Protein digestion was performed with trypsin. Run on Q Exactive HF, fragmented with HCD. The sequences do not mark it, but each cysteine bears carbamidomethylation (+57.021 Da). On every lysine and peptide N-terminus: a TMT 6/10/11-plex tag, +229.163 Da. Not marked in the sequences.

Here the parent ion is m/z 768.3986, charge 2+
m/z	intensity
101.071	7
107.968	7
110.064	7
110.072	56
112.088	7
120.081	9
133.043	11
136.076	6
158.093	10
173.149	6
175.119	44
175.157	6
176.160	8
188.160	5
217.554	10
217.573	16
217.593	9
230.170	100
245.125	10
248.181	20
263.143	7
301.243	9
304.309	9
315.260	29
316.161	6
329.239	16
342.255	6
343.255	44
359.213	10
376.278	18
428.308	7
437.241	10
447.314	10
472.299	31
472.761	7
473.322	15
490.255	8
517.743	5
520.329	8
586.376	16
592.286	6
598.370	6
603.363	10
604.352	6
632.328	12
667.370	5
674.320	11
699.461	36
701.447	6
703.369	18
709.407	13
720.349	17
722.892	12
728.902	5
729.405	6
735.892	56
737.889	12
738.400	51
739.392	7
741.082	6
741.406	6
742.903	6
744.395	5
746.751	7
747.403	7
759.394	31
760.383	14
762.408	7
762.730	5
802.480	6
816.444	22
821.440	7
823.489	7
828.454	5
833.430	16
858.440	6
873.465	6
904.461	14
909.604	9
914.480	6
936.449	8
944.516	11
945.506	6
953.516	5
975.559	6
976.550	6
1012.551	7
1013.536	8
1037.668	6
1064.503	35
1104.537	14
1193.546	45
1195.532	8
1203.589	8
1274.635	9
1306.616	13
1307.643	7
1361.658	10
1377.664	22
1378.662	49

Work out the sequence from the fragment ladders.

Precursor at m/z 768.3986 and 2+, hence neutral mass 1534.783 Da.

With water plus a proton (19.018) as the starting point, the y ladder from the C-terminus reads:
y1 175.119: +156.101 = R
y(n) 592.286: +417.167 = an unresolved gap
y(n) 720.349: +128.063 = a mass that would fit Q, or A + G
y(n) 833.430: +113.081 = L/I
y(n) 904.461: +71.031 = A
y(n) 1064.503: +160.042 = C(+57.02)
y(n) 1193.546: +129.043 = E
From the final y ion to the whole peptide (MH+): 342.24 = L/I with the terminal +229.16

Starting from a proton (1.007), the b series reads from the N-terminus:
b1 343.255: +342.248 = L/I with the terminal +229.16
b2 472.299: +129.044 = E
b3 632.328: +160.029 = C(+57.02)
b4 703.369: +71.041 = A
b5 816.444: +113.075 = L/I
b6 873.465: +57.021 = G
b7 944.516: +71.051 = A
b8 1104.537: +160.021 = C(+57.02)
b9 1203.589: +99.052 = V
b10 1274.635: +71.046 = A
b11 1361.658: +87.023 = S
Delta mass, final b ion to full peptide (MH+ minus water): 156.12 = R

Peptide: IECALGACVASR | calculated mass: 1534.780 Da. Caveat: nothing in these steps tells L from I.

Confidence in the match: 99%
Identified fragments: 112.088 -> immonium R-NH3, 133.043 -> immonium C(cam), 158.093 -> y1-NH3, 175.119 -> y1, 230.170 -> intact tag, 245.125 -> y2-NH3, 315.260 -> a1, 316.161 -> y3-NH3, 343.255 -> b1, 472.299 -> b2, 592.286 -> y5, 632.328 -> b3, 703.369 -> b4, 720.349 -> y7, 759.394 -> precursor-H2O 2+, 816.444 -> b5, 833.430 -> y8, 873.465 -> b6, 904.461 -> y9, 944.516 -> b7, 1064.503 -> y10, 1104.537 -> b8, 1193.546 -> y11, 1203.589 -> b9, 1274.635 -> b10, 1361.658 -> b11